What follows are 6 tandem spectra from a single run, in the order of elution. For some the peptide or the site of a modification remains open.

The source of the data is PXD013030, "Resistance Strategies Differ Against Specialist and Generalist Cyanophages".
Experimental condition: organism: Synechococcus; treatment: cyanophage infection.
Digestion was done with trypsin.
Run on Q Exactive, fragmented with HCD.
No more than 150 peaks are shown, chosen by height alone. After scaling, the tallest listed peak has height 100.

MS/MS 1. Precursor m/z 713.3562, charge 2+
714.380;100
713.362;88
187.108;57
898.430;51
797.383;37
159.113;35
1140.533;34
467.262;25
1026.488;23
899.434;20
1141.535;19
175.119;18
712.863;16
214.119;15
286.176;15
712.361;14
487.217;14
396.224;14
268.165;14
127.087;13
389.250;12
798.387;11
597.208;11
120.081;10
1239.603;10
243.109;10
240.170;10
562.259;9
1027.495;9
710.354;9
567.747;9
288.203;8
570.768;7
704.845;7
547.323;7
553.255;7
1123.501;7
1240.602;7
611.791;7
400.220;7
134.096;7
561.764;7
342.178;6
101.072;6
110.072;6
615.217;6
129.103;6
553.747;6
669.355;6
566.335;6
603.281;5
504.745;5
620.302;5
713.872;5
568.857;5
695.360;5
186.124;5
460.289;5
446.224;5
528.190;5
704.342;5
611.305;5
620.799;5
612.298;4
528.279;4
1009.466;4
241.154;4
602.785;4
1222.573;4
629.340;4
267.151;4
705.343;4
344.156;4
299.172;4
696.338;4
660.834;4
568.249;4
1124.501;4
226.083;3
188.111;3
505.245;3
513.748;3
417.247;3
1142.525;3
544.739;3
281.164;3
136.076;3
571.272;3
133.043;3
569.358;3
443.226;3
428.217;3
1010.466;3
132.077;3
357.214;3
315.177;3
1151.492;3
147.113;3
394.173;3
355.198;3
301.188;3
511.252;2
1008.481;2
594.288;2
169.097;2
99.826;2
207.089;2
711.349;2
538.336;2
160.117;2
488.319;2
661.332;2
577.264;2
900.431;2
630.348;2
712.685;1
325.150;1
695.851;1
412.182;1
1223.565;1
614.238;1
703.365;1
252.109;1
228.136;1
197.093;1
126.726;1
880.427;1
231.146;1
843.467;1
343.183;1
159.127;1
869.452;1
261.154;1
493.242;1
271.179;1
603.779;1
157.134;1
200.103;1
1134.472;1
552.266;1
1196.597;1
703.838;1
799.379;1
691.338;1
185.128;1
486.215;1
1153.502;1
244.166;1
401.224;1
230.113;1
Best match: SVVNQTSM[Dioxidation]SATIR
Certainty: 0.90
Intensity explained: 52%; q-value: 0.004
Explained peaks:
| m/z | ion |
|---|---|
| 101.07 | Imm-Q |
| 159.11 | a2 |
| 160.12 | a2 isotope |
| 169.10 | b2-H2O |
| 175.12 | y1 |
| 186.12 | internal VN-CO |
| 187.11 | b2 |
| 188.11 | b2 isotope |
| 214.12 | internal VN |
| 230.11 | internal QT |
| 243.11 | internal NQ |
| 268.17 | b3-H2O |
| 271.18 | y2-NH3 |
| 286.18 | b3 |
| 288.20 | y2 |
| 342.18 | internal VNQ |
| 343.18 | internal VNQ isotope |
| 344.16 | internal NQT |
| 389.25 | y3 |
| 400.22 | b4 |
| 401.22 | b4 isotope |
| 443.23 | internal VNQT |
| 460.29 | y4 |
| 504.75 | y9-H2O 2+ |
| 505.25 | y9-H2O 2+ isotope |
| 511.25 | b5-NH3 |
| 513.75 | y9 2+ |
| 528.28 | b5 |
| 547.32 | y5 |
| 561.76 | y10-H2O 2+ |
| 562.26 | y10-NH3 2+ |
| 570.77 | y10 2+ |
| 571.27 | y10 2+ isotope |
| 611.79 | y11-NH3 2+ |
| 612.30 | y11-NH3 2+ isotope |
| 620.30 | y11 2+ |
| 620.80 | y11 2+ isotope |
| 660.83 | y12-H2O 2+ |
| 661.33 | y12-H2O 2+ isotope |
| 704.85 | precursor-NH3 2+ |
| 705.34 | precursor-NH3 2+ isotope |
| 710.35 | y6 |
| 797.38 | y7 |
| 798.39 | y7 isotope |
| 880.43 | y8-H2O |
| 898.43 | y8 |
| 899.43 | y8 isotope |
| 900.43 | y8 2nd isotope |
| 1008.48 | y9-H2O |
| 1009.47 | y9-NH3 |
| 1010.47 | y9-NH3 isotope |
| 1026.49 | y9 |
| 1027.50 | y9 isotope |
| 1123.50 | y10-NH3 |
| 1124.50 | y10-NH3 isotope |
| 1140.53 | y10 |
| 1141.54 | y10 isotope |
| 1222.57 | y11-NH3 |
| 1239.60 | y11 |
| 1240.60 | y11 isotope |

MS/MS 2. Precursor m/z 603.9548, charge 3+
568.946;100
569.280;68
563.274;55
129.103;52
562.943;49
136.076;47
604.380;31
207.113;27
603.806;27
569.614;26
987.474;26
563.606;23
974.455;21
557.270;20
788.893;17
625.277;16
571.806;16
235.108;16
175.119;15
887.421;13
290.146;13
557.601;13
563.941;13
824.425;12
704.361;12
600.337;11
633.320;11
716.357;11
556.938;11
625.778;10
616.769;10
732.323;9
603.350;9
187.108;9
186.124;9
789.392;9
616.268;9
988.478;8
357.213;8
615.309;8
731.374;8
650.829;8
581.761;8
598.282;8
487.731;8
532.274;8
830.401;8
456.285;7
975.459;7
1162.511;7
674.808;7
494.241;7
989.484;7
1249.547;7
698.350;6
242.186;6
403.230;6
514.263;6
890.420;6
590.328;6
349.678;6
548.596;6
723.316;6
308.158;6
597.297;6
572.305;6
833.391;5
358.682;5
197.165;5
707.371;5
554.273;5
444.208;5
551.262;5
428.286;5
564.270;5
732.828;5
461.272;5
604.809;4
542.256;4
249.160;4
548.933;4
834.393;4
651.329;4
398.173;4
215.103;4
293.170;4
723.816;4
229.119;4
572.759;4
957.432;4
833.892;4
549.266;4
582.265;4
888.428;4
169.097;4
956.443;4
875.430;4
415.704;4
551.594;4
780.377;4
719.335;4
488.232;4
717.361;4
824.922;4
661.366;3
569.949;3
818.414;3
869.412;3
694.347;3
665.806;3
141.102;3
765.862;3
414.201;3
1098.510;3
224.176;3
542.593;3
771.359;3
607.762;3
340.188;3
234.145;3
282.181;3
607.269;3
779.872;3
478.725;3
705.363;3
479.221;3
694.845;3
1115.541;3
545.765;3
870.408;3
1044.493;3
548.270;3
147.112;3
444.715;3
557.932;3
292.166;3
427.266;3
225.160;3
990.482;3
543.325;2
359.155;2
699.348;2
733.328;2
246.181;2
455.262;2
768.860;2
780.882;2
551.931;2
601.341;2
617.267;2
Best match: unidentified

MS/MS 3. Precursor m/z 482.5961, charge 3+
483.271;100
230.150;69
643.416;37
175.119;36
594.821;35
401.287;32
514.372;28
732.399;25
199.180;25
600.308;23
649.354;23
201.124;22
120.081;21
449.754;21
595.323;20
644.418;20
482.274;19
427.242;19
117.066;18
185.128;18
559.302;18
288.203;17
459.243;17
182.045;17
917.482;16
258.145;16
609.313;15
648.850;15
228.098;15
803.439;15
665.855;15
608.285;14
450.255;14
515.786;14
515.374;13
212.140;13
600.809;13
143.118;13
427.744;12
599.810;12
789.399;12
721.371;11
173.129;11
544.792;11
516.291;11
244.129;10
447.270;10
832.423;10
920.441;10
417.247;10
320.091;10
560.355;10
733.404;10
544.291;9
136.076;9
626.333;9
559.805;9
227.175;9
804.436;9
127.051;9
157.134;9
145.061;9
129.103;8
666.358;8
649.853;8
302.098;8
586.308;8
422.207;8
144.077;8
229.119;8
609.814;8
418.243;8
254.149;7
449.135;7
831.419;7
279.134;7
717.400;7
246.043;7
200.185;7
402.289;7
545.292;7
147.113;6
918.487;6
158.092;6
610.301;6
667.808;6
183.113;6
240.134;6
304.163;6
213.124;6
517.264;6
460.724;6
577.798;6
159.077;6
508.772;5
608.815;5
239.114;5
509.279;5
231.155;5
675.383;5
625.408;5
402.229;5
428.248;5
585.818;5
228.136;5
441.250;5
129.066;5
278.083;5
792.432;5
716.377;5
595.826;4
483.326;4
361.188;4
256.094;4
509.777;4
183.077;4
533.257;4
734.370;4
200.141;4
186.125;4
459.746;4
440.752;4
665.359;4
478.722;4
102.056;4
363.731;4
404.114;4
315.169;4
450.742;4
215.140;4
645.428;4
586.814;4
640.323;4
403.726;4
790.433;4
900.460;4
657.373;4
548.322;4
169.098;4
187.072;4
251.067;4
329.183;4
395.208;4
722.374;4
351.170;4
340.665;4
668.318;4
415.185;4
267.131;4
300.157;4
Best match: [Carbamidomethyl]-SLASLNAGDLSGKR
Certainty: 0.80
Could also be: anything else, probability 0.20
Explained peaks:
| m/z | ion |
|---|---|
| 117.07 | a1 |
| 145.06 | b1 |
| 158.09 | y1-NH3 |
| 175.12 | y1 |
| 230.15 | a2 |
| 231.16 | a2 isotope |
| 240.13 | b2-H2O |
| 258.15 | b2 |
| 315.17 | internal SLN |
| 329.18 | b3 |
| 447.27 | y4 |
| 459.24 | y9 2+ |
| 459.75 | y9 2+ isotope |
| 515.79 | y10 2+ |
| 516.29 | y10 2+ isotope |
| 559.30 | y11 2+ |
| 559.81 | y11 2+ isotope |
| 560.36 | y5 |
| 585.82 | y12-H2O 2+ |
| 586.31 | y12-NH3 2+ |
| 586.81 | y12-NH3 2+ isotope |
| 594.82 | y12 2+ |
| 595.32 | y12 2+ isotope |
| 595.83 | y12 2+ 2nd isotope |
| 657.37 | y6-H2O |
| 675.38 | y6 |
| 732.40 | y7 |
| 733.40 | y7 isotope |
| 803.44 | y8 |
| 804.44 | y8 isotope |
| 900.46 | y9-NH3 |
| 917.48 | y9 |
| 918.49 | y9 isotope |

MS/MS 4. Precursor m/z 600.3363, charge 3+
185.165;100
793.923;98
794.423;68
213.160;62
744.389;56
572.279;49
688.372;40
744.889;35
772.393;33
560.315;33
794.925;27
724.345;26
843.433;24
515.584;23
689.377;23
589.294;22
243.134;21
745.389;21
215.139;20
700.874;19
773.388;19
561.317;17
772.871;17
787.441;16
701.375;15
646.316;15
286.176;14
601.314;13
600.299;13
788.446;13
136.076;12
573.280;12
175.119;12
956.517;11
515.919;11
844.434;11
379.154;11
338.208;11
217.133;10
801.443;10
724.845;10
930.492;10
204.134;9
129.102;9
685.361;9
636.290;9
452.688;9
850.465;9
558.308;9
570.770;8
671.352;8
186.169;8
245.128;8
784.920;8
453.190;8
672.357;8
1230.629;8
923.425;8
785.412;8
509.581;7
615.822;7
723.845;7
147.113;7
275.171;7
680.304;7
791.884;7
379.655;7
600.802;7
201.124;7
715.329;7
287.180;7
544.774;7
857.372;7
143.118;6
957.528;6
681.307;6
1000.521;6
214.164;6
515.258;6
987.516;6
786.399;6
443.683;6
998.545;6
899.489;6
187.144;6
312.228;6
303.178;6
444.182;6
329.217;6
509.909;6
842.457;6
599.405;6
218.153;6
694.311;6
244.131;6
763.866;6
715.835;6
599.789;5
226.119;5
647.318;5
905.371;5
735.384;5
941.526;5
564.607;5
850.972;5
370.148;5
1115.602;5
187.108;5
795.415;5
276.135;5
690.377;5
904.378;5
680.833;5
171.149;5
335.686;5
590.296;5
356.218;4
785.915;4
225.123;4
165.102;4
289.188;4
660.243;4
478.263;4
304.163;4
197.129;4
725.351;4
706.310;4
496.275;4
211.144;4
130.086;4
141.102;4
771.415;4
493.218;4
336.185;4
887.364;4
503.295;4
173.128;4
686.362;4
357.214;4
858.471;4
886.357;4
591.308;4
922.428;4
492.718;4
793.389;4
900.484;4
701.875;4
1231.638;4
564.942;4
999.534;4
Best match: VIVSGIDK[Carbamidomethyl]ELVGNEAAK
Certainty: 0.60
Could also be: VIVSGIDKE[Carbamidomethyl]LVGNEAAK, probability 0.10; anything else, probability 0.30
Localization is not certain.
Explained peaks for the first candidate:
| m/z | ion |
|---|---|
| 129.10 | y1-H2O |
| 130.09 | y1-NH3 |
| 147.11 | y1 |
| 185.17 | a2 |
| 186.17 | a2 isotope |
| 187.11 | internal VS |
| 201.12 | y2-NH3 |
| 213.16 | b2 |
| 214.16 | b2 isotope |
| 215.14 | internal EL-CO |
| 218.15 | y2 |
| 225.12 | internal EL-H2O |
| 226.12 | internal VSG-H2O |
| 243.13 | internal EL |
| 244.13 | internal VSG |
| 289.19 | y3 |
| 312.23 | b3 |
| 357.21 | internal IVSG |
| 558.31 | y10 2+ |
| 589.29 | y6 |
| 590.30 | y6 isotope |
| 615.82 | y11 2+ |
| 688.37 | y7 |
| 689.38 | y7 isotope |
| 690.38 | y7 2nd isotope |
| 700.87 | y13 2+ |
| 701.38 | y13 2+ isotope |
| 701.88 | y13 2+ 2nd isotope |
| 735.38 | y14-H2O 2+ |
| 744.39 | y14 2+ |
| 744.89 | y14 2+ isotope |
| 745.39 | y14 2+ 2nd isotope |
| 784.92 | y15-H2O 2+ |
| 785.41 | y15-NH3 2+ |
| 785.92 | y15-NH3 2+ isotope |
| 793.92 | y15 2+ |
| 794.42 | y15 2+ isotope |
| 794.93 | y15 2+ 2nd isotope |
| 801.44 | y8 |
| 850.47 | y16 2+ |
| 850.97 | y16 2+ isotope |
| 930.49 | y9 |
| 998.55 | b9 |
| 1115.60 | y10 |
| 1230.63 | y11 |
| 1231.64 | y11 isotope |

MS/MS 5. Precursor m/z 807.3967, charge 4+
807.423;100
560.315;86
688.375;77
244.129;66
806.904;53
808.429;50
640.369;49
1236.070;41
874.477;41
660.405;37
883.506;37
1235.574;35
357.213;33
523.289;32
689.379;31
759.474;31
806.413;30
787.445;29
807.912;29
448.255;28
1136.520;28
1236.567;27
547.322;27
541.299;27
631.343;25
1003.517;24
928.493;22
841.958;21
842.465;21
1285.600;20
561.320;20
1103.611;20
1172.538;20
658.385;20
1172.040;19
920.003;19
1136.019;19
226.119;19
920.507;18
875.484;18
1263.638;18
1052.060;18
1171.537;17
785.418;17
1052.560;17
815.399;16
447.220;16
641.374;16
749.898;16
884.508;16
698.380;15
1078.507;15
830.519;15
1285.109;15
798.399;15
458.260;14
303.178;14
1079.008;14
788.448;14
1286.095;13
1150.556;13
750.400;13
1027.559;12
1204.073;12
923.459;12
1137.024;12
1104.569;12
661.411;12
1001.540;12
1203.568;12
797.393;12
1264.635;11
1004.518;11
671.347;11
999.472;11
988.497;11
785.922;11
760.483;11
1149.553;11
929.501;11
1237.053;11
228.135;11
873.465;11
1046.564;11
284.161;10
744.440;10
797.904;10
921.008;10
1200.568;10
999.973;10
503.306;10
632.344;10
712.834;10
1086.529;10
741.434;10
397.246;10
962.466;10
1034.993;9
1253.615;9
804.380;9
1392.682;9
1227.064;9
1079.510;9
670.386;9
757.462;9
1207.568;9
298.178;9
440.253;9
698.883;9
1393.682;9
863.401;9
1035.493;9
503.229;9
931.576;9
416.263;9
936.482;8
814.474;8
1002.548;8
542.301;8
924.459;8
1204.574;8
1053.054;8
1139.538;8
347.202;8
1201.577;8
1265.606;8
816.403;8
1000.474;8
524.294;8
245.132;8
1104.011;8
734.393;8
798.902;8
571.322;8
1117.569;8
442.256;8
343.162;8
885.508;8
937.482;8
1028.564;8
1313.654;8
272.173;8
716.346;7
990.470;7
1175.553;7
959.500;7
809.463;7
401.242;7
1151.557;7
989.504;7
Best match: [Carbamidomethyl]-SVITTVVGAADSASRFPSASDM[Oxidation]ESVQGSIQR
Certainty: 0.70
Could also be: anything else, probability 0.30
Explained peaks:
| m/z | ion |
|---|---|
| 226.12 | b2-H2O |
| 228.14 | internal VQ |
| 244.13 | b2 |
| 245.13 | b2 isotope |
| 303.18 | y2 |
| 343.16 | internal PSAS |
| 357.21 | b3 |
| 401.24 | internal TTVV |
| 416.26 | y3 |
| 440.25 | b4-H2O |
| 458.26 | b4 |
| 541.30 | b5-H2O |
| 542.30 | b5-H2O isotope |
| 560.32 | y5 |
| 561.32 | y5 isotope |
| 640.37 | b6-H2O |
| 641.37 | b6-H2O isotope |
| 658.39 | b6 |
| 671.35 | y6-NH3 |
| 688.38 | y6 |
| 689.38 | y6 isotope |
| 787.45 | y7 |
| 788.45 | y7 isotope |
| 804.38 | y15 2+ |
| 814.47 | b8 |
| 874.48 | y8 |
| 875.48 | y8 isotope |
| 990.47 | y18-H2O 2+ |
| 999.47 | y18 2+ |
| 999.97 | y18 2+ isotope |
| 1000.47 | y18 2+ 2nd isotope |
| 1003.52 | y9 |
| 1004.52 | y9 isotope |
| 1034.99 | y19 2+ |
| 1035.49 | y19 2+ isotope |
| 1078.51 | y20 2+ |
| 1079.01 | y20 2+ isotope |
| 1079.51 | y20 2+ 2nd isotope |
| 1104.01 | b22-NH3 2+ |
| 1136.02 | y21 2+ |
| 1136.52 | y21 2+ isotope |
| 1137.02 | y21 2+ 2nd isotope |
| 1139.54 | y22-CH4SO 2+ |
| 1150.56 | y10 |
| 1151.56 | y10 isotope |
| 1171.54 | y22 2+ |
| 1172.04 | y22 2+ isotope |
| 1172.54 | y22 2+ 2nd isotope |
| 1201.58 | y11-CH4SO |
| 1203.57 | y24-CH4SO 2+ |
| 1204.07 | y24-CH4SO 2+ isotope |
| 1204.57 | y24-CH4SO 2+ 2nd isotope |
| 1235.57 | y24 2+ |
| 1236.07 | y24 2+ isotope |
| 1236.57 | y24 2+ 2nd isotope |
| 1285.11 | y25 2+ |
| 1285.60 | y25 2+ isotope |
| 1286.10 | y25 2+ 2nd isotope |

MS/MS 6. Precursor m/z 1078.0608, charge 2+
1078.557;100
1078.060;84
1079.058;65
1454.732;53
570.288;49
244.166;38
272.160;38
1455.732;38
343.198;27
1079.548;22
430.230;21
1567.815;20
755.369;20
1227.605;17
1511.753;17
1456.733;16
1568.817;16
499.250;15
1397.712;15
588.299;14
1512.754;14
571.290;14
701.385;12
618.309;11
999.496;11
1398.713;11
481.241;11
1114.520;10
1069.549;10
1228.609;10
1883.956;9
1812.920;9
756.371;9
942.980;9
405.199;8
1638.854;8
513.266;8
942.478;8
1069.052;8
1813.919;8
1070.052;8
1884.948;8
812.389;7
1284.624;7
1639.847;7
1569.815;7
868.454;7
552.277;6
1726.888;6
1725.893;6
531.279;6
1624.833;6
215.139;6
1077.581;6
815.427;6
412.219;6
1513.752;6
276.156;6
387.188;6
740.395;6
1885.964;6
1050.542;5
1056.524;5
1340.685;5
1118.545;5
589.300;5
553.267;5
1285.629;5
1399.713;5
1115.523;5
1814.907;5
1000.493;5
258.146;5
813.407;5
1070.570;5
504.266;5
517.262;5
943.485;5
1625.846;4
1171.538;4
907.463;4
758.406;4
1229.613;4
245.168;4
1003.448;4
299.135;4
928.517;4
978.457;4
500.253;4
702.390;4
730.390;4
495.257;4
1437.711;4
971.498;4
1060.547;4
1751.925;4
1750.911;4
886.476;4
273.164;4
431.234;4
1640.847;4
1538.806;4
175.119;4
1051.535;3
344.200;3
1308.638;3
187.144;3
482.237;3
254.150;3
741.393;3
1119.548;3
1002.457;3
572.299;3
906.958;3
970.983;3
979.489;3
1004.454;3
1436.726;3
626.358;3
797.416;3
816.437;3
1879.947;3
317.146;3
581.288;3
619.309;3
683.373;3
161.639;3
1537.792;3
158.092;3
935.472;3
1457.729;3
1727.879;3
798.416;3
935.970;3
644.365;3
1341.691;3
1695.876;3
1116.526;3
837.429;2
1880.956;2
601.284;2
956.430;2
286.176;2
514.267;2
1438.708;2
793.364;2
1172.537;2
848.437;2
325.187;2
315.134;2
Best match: [Carbamidomethyl]-TLASSAIGGILDMIHNVEEK
Certainty: 0.60
Could also be: anything else, probability 0.40
Explained peaks:
| m/z | ion |
|---|---|
| 244.17 | a2 |
| 245.17 | a2 isotope |
| 254.15 | b2-H2O |
| 258.15 | y2-H2O |
| 272.16 | b2 |
| 273.16 | b2 isotope |
| 276.16 | y2 |
| 317.15 | internal ASSA |
| 325.19 | b3-H2O |
| 343.20 | b3 |
| 344.20 | b3 isotope |
| 387.19 | y3-H2O |
| 405.20 | y3 |
| 412.22 | b4-H2O |
| 430.23 | b4 |
| 431.23 | b4 isotope |
| 499.25 | b5-H2O |
| 500.25 | b5-H2O isotope |
| 504.27 | y4 |
| 517.26 | b5 |
| 570.29 | b6-H2O |
| 571.29 | b6-H2O isotope |
| 572.30 | b6-H2O 2nd isotope |
| 588.30 | b6 |
| 589.30 | b6 isotope |
| 601.28 | y5-NH3 |
| 618.31 | y5 |
| 619.31 | y5 isotope |
| 683.37 | b7-H2O |
| 701.39 | b7 |
| 702.39 | b7 isotope |
| 740.40 | b8-H2O |
| 741.39 | b8-H2O isotope |
| 755.37 | y6 |
| 756.37 | y6 isotope |
| 758.41 | b8 |
| 797.42 | b9-H2O |
| 798.42 | b9-H2O isotope |
| 815.43 | b9 |
| 816.44 | b9 isotope |
| 868.45 | y7 |
| 906.96 | y17 2+ |
| 907.46 | y17 2+ isotope |
| 928.52 | b10 |
| 942.48 | y18 2+ |
| 942.98 | y18 2+ isotope |
| 943.49 | y18 2+ 2nd isotope |
| 999.50 | y8 |
| 1000.49 | y8 isotope |
| 1069.05 | precursor-H2O 2+ |
| 1069.55 | precursor-H2O 2+ isotope |
| 1070.05 | precursor-H2O 2+ 2nd isotope |
| 1078.06 | precursor 2+ |
| 1078.56 | precursor 2+ isotope |
| 1079.06 | precursor 2+ 2nd isotope |
| 1114.52 | y9 |
| 1115.52 | y9 isotope |
| 1116.53 | y9 2nd isotope |
| 1227.61 | y10 |
| 1228.61 | y10 isotope |
| 1229.61 | y10 2nd isotope |
| 1340.69 | y11 |
| 1341.69 | y11 isotope |
| 1397.71 | y12 |
| 1398.71 | y12 isotope |
| 1399.71 | y12 2nd isotope |
| 1436.73 | y13-H2O |
| 1437.71 | y13-NH3 |
| 1438.71 | y13-NH3 isotope |
| 1454.73 | y13 |
| 1455.73 | y13 isotope |
| 1456.73 | y13 2nd isotope |
| 1457.73 | y13 3rd isotope |
| 1567.82 | y14 |
| 1568.82 | y14 isotope |
| 1569.82 | y14 2nd isotope |
| 1638.85 | y15 |
| 1639.85 | y15 isotope |
| 1640.85 | y15 2nd isotope |
| 1725.89 | y16 |
| 1726.89 | y16 isotope |
| 1727.88 | y16 2nd isotope |
| 1750.91 | b17 |
| 1751.93 | b17 isotope |
| 1812.92 | y17 |
| 1813.92 | y17 isotope |
| 1879.95 | b18 |
| 1880.96 | b18 isotope |
| 1883.96 | y18 |
| 1884.95 | y18 isotope |
| 1885.96 | y18 2nd isotope |